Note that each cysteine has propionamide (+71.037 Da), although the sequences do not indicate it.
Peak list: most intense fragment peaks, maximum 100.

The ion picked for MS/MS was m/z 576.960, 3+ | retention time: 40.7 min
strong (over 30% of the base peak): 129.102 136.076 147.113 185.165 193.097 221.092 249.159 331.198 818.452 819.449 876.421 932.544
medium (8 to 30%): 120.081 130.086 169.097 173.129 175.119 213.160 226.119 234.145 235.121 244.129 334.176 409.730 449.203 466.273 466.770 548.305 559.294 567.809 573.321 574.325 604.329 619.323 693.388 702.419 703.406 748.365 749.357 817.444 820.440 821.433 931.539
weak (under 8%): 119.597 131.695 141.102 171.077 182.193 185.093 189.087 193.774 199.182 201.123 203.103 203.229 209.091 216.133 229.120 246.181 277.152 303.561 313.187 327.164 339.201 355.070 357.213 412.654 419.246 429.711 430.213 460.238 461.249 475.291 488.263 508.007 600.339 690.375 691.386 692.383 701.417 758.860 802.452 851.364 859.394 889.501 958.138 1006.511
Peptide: LVPHMDM[Oxidation]SVVETQVK - toss-up, 60%; LVPHM[Oxidation]DMSVVETQVK - long shot, 30%
Same sequence; the site is what is uncertain.
Protein: Carnosine dipeptidase 1 (CNDP1, F1MWP9); Taxon: Bos taurus
Labelled peaks (best match):
147.113: y1 +K
246.181: y2 +V
475.291: y4 +TQ
604.329: y5 +E
703.406: y6 +V
889.501: y8 +SV
758.860: y13²⁺
213.160: b2 +LV
129.102: y1-H2O
130.086: y1-NH3
357.213: y3-NH3
185.165: a2

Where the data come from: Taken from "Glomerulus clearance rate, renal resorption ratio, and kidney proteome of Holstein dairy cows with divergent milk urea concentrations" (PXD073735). The sample comes from Bos taurus. Recorded for this sample: strain: German Holstein; material: kidney cortex and medulla; medium: total mixed ration, 15% crude protein. Proteins were subjected to digestion with trypsin. The mass spectrometer used for acquisition was Q Exactive HF.